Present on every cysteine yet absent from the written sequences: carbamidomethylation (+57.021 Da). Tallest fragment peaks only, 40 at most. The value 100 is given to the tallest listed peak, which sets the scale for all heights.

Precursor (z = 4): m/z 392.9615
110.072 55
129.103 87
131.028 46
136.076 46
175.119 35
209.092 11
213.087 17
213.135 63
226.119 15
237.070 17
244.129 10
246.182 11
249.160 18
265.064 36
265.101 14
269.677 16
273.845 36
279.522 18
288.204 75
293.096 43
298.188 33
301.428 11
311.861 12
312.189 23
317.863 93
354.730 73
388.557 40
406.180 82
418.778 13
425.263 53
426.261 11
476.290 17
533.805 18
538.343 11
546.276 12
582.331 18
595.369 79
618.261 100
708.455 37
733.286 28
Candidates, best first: unassigned
Measured neutral mass: 1567.817 Da

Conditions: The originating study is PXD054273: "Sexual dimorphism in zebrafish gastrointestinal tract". The sample derives from Danio rerio. Experimental condition: material: gastrointestinal tract. Proteins were cut into peptides with trypsin. Spectra were recorded on Q Exactive HF using HCD fragmentation.